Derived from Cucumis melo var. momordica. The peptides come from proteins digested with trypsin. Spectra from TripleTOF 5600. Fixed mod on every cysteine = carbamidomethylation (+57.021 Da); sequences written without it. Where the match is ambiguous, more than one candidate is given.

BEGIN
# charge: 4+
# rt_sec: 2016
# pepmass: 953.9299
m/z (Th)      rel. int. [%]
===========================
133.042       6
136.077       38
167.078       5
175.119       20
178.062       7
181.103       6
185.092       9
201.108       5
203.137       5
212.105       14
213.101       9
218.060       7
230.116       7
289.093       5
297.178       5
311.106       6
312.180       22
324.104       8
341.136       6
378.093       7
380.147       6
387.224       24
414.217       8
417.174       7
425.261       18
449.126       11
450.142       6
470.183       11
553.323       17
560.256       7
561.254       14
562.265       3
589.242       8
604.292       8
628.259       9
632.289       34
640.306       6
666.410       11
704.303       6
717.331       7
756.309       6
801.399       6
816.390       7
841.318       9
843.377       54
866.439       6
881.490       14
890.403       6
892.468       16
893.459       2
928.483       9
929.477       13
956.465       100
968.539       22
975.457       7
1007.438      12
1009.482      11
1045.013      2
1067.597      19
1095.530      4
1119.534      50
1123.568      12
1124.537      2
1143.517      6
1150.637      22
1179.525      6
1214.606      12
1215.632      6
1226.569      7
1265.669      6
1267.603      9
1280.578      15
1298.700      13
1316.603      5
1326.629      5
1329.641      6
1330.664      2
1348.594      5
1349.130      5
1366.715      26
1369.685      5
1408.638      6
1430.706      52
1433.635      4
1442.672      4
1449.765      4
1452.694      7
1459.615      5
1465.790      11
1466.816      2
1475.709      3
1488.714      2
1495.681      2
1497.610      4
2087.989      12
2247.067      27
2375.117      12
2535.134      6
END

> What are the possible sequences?
IHYM[Oxidation]APNIYCCGAGTAADTEAVTDM[Oxidation]VSSQLQLHR
Reliability: 0.99

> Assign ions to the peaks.
mz,ion
133.04,immonium C(cam)
136.08,immonium Y
175.12,y1
212.11,internal-PN
218.06,internal-CG
230.12,internal-AGT
311.11,internal-YM[Oxidation]
312.18,y2
324.10,internal-YC
378.09,internal-CCG
414.22,b3
425.26,y3
449.13,internal-CCGA
553.32,y4
561.25,b4
604.29,a5
632.29,b5
666.41,y5
843.38,b7
881.49,y7
892.47,b8-CH4SO
956.47,b8
968.54,y8
1067.60,y9
1119.53,b9
1150.64,y10-CH4SO
1265.67,y11-CH4SO
1267.60,y24²⁺
1329.64,y11
1366.72,y12-CH4SO
1430.71,y12
2087.99,y19

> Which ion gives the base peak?
Ion: b8. m/z: 956.465. Corresponds to the first 8 residues (IHYMAPNI), charge 1+.

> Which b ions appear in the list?
b3, b4, b5, b7, b8 and b9.